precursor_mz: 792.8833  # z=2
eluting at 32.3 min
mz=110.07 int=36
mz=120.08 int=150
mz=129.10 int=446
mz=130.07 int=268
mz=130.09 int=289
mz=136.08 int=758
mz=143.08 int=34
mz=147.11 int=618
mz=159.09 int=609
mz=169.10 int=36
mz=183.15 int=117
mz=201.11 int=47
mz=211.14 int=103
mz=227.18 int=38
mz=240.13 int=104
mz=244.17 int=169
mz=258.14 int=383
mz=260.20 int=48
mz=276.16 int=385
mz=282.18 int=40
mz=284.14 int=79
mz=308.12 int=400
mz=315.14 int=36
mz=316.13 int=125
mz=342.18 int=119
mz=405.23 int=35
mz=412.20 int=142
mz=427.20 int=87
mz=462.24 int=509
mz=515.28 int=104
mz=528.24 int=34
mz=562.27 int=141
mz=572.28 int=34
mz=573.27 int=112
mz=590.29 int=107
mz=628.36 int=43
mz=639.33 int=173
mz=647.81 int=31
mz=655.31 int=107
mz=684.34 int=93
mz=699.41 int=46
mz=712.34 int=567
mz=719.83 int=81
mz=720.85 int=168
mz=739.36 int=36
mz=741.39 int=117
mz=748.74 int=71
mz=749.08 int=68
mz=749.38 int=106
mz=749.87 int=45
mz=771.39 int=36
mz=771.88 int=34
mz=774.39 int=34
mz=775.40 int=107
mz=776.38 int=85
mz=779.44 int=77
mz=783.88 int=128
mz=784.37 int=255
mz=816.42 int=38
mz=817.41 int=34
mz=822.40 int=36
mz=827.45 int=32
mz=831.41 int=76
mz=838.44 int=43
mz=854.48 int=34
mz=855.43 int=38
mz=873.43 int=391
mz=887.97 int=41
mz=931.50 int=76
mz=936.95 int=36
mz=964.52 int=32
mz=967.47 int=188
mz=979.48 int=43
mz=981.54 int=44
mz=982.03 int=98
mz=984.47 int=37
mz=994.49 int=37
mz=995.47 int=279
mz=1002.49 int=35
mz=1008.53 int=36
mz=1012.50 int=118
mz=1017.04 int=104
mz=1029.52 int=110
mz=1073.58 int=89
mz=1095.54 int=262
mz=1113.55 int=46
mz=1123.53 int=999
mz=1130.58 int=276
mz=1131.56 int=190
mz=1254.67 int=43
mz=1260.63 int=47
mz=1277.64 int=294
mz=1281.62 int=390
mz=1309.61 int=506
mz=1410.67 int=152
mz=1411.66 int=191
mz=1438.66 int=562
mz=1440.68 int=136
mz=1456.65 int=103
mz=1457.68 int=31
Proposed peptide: SGYFTRPWQWEK
Match confidence: high
Theoretical neutral mass: 1583.7521 Da | Backbone bonds with an ion: 10 of 11 | From protein: Serine hydrolase RBBP9 (RBBP9, O75884) | Residues: 111-122 | Taxon: Homo sapiens
Assignments:
mz,ion
120.08,immonium F
129.10,y1-18
130.09,y1-17
136.08,immonium Y
147.11,y1
159.09,immonium W
258.14,y2-18
276.16,y2
284.14,int(PW)
308.12,b3
315.14,int(WQ)
316.13,int(WE)
405.23,int(FTR)
412.20,int(PWQ)
462.24,y3
562.27,b9(2+)
572.28,y4-18
573.27,y4-17
590.29,y4
639.33,y9(2+)
655.31,b10(2+)
684.34,a6
712.34,b6
719.83,b11(2+)
720.85,y10(2+)
776.38,y5
783.88,prec-18(2+)
784.37,prec-17(2+)
873.43,y6
995.47,b8
1012.50,y7-17
1029.52,y7
1095.54,a9
1113.55,y8-17
1123.53,b9
1130.58,y8
1260.63,y9-17
1277.64,y9
1281.62,a10
1309.61,b10
1438.66,b11

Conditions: Sample organism: Homo sapiens. Conditions of this sample: run type: fraction series; strain: MHCC97H; material: cells; health: hepatocellular carcinoma; method: Q Exactive, data-dependent LC-MS/MS; fraction: fraction 14. Precursors were fragmented using HCD.